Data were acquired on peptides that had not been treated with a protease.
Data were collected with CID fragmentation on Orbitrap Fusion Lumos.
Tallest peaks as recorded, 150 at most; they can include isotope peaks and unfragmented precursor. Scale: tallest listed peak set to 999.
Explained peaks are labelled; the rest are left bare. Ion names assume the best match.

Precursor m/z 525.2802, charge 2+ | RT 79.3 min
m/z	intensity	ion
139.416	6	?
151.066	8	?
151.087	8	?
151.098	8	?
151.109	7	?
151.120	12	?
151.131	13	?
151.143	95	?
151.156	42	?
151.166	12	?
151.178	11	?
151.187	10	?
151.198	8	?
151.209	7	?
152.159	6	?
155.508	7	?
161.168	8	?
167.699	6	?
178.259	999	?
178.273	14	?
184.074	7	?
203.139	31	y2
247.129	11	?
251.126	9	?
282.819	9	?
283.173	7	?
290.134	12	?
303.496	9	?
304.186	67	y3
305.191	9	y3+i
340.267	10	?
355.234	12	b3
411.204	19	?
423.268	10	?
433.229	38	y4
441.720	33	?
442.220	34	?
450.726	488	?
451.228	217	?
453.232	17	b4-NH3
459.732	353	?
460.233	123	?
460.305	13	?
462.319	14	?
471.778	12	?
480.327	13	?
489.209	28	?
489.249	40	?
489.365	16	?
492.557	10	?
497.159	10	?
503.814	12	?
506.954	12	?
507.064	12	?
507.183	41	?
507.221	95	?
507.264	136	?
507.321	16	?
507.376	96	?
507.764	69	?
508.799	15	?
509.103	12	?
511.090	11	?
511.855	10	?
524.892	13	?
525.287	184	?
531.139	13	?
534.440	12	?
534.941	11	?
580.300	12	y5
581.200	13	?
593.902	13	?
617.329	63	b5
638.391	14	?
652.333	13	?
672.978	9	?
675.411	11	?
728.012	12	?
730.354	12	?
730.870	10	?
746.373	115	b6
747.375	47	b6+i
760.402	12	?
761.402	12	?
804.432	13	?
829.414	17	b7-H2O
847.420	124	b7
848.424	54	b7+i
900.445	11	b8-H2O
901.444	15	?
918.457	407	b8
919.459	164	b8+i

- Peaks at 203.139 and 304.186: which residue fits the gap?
  Here the gap is 101.047, a match for threonine (T) with its residue mass of 101.048.

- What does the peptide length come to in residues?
  9 residues long.

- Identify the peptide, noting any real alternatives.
  QILDFETAL, probability 0.99